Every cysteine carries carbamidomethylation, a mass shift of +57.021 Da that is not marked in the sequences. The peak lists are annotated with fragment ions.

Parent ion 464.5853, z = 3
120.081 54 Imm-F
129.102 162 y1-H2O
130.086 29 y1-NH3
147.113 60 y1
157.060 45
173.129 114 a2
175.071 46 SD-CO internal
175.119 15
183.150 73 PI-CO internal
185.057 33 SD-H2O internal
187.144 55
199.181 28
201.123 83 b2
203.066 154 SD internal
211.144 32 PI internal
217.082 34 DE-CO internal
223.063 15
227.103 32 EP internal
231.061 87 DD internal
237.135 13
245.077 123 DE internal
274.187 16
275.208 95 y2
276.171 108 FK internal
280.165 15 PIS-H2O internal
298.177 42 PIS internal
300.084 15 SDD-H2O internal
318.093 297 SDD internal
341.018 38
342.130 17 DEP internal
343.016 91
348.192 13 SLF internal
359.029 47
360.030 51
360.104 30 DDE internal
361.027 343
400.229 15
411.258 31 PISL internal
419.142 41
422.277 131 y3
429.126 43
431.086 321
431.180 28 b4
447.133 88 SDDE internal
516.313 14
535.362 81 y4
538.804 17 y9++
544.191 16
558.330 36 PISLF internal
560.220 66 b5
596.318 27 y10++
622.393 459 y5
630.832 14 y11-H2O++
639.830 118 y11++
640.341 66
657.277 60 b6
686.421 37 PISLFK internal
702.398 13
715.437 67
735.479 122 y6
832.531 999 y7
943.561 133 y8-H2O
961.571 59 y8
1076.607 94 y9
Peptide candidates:
1. ISDDEPISLFKK [99%]
Mods: none
Calculated mass: 1390.7344 Da
Backbone bonds with an ion: 11 of 11
Organism: Trichoplusia ni
Measured neutral mass: 1390.734 Da
Order not shown by the fragments: none

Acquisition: Species listed for the study: Spodoptera frugiperda and Trichoplusia ni. Conditions of this sample: strain: High Five; material: cells; extract: tryptic peptides, high pH reversed-phase prefractionated; method: MaxQuant Andromeda peak list, HCD FTMS. Digestion of the proteins employed trypsin. These are deconvoluted peaks, so an ion of higher charge, the precursor included, can appear at its 1+ m/z.